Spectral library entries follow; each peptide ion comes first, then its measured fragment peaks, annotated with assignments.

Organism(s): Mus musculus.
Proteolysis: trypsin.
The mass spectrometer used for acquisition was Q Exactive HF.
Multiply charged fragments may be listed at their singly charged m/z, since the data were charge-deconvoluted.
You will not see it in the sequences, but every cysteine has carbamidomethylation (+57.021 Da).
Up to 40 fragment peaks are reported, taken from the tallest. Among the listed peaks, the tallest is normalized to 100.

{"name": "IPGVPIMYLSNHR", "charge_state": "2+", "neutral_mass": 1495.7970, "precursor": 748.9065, "mz_values": [102.508, 104.129, 104.132, 109.618, 120.082, 136.011, 136.076, 141.200, 155.082, 175.119, 185.166, 211.145, 211.573, 213.160, 228.607, 254.150, 268.166, 338.022, 339.240, 367.235, 407.080, 542.074, 557.799, 565.795, 647.910, 676.913, 692.364, 723.510, 736.006, 824.822, 844.238, 908.962, 920.445, 997.963, 1094.855, 1130.580, 1264.733, 1290.688, 1326.911, 2109.952], "intensity_values": [10, 11, 20, 11, 12, 20, 26, 15, 25, 15, 30, 47, 11, 22, 92, 66, 32, 14, 92, 38, 11, 15, 15, 20, 10, 16, 11, 12, 16, 11, 11, 12, 39, 17, 12, 100, 12, 11, 13, 15], "assignment": ["", "", "", "", "", "", "imm(Y)", "", "", "y1", "", "b2", "", "", "", "int. PGV", "b3", "", "a4", "b4", "", "", "", "y9++", "", "", "y12++", "", "", "", "", "", "y7", "", "", "y9", "", "", "", ""]}
Est. probability: 0.99